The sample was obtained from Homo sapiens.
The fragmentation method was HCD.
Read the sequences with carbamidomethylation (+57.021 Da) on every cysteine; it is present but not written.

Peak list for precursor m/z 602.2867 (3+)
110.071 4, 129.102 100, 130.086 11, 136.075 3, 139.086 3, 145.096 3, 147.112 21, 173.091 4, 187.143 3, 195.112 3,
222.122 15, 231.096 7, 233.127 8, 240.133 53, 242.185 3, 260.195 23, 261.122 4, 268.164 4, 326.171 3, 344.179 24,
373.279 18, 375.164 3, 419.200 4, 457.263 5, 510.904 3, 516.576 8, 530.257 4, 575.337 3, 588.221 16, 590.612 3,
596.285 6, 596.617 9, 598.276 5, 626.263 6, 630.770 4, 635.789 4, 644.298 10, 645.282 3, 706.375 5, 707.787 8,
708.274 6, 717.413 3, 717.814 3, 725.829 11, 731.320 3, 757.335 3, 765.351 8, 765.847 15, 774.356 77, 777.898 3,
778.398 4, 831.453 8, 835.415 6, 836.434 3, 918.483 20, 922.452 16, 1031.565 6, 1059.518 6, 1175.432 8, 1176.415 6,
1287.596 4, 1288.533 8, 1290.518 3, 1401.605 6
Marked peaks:
110.071 → imm(H)
129.102 → y1-H2O+
130.086 → y1-NH3+
136.075 → imm(Y)
147.112 → y1+
187.143 → y3++
233.127 → int(PY-CO)
240.133 → b2-H2O+
242.185 → y2-H2O+
260.195 → y2+
261.122 → int(PY)
373.279 → y3+
375.164 → int(PYN)
516.576 → y13+++
530.257 → y9++
575.337 → y5+
596.285 → parent-H2O+++
596.617 → parent-H2O+++ isotope
626.263 → int(PYNNH)
635.789 → y11-NH3++
644.298 → y11++
706.375 → y6+
707.787 → b12-H2O++
708.274 → b12-NH3++
725.829 → y12++
765.351 → y13-H2O++
765.847 → y13-NH3++
774.356 → y13++
835.415 → y7+
922.452 → y8+
1287.596 → y11+
Possible peptides:
1) Q(deam)KPYNNHSEMSDLLK (prob. 95%)
Mods: deamidation on Q1 | Formula: C77H121N21O27S | Calculated mass: 1803.8461 Da | Precursor error: -4.4 ppm